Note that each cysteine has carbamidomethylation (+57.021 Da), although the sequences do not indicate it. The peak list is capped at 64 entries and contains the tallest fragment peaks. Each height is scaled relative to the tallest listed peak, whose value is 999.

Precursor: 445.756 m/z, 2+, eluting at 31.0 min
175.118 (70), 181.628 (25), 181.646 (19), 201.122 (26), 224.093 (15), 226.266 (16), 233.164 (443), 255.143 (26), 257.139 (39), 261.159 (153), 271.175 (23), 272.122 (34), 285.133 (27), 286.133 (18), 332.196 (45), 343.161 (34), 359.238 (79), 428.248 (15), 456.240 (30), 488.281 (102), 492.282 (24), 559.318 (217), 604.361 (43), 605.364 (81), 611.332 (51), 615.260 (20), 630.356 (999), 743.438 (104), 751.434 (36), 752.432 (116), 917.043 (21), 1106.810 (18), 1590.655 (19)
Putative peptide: FLAAEALR, probability 99%
PTMs: none
Molecular formula: C41H67N11O11
Theoretical neutral mass: 889.5022 Da
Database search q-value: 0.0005
Source protein: Fumarate reductase 2 (OSM1, P21375)
Organism: Saccharomyces cerevisiae
Order not shown by the fragments: A6-L7
Ions assigned:
- y1, 175.118
- y3, 359.238
- y4, 488.281
- y5, 559.318
- y6, 630.356
- y7, 743.438
- b2, 261.159
- b3, 332.196
- y2-NH3, 271.175
- a2, 233.164
- internal-AAE, 272.122
- internal-AAEA, 343.161

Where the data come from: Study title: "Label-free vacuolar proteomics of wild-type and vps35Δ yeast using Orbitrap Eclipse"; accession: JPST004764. Origin (species): Saccharomyces cerevisiae. The study asks which proteins, especially retromer cargoes, accumulate in the vacuole when the retromer subunit Vps35 is missing. Vacuoles were isolated from wild-type and vps35 deletion budding yeast grown to stationary phase and compared by label-free proteomics. Vacuole isolation from stationary-phase cells; digestion with the Preomics iST kit; label-free DDA on an Orbitrap Eclipse with FAIMS (-45/-65 V); Proteome Discoverer search against UniProt yeast, 1% FDR. Proteins were proteolysed with trypsin. Fragmentation: HCD; instrument: Orbitrap Eclipse.